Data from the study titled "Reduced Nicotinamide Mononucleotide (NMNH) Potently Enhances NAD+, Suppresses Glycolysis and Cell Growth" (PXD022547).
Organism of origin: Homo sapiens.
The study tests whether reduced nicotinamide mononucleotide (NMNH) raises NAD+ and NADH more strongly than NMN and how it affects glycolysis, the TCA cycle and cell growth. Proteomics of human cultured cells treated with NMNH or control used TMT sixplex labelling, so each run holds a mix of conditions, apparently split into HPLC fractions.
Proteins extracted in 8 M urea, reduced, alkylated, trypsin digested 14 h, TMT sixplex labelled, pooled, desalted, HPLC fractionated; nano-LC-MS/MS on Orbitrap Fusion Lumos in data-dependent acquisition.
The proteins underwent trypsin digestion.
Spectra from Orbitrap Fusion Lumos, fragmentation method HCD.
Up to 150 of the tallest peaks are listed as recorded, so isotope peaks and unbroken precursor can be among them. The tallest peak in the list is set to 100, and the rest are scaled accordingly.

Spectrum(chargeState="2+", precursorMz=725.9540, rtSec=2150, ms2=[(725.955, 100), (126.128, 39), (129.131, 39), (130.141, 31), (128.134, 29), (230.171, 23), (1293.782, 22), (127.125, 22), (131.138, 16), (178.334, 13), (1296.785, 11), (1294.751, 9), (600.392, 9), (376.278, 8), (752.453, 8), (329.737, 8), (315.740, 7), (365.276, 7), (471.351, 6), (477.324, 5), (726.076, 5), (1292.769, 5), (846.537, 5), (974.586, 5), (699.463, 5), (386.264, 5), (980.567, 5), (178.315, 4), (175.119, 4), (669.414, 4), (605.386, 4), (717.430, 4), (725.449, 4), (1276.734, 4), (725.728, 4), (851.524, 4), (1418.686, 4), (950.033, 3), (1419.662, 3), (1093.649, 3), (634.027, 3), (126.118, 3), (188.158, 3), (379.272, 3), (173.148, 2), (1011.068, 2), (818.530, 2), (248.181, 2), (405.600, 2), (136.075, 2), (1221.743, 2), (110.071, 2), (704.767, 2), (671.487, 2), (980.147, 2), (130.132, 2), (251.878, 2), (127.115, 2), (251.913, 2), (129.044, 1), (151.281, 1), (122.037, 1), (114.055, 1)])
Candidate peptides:
  LK(+229.16)EVFQTK(+229.16) (99%)
Modifications: a TMT 6/10/11-plex tag on K2 and a TMT 6/10/11-plex tag on K8; Formula: C62[13C]8H117N13[15N]2O17; Calculated monoisotopic mass: 1449.8961 Da; Precursor mass error: -1.8 ppm; Explained intensity: 68%; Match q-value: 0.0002; Taxon: Homo sapiens; Observed mass: 1449.893 Da
Peak identities: 126.118 reporter ion, 126.128 reporter ion, 127.125 reporter ion, 128.134 reporter ion, 129.131 reporter ion, 130.132 reporter ion, 130.141 reporter ion, 131.138 reporter ion, 230.171 whole tag, 376.278 y1, 471.351 b2, 477.324 y2, 600.392 b3, 605.386 y3, 669.414 y7++, 699.463 b4, 725.955 precursor++, 752.453 y4, 846.537 b5, 851.524 y5, 974.586 b6, 980.567 y6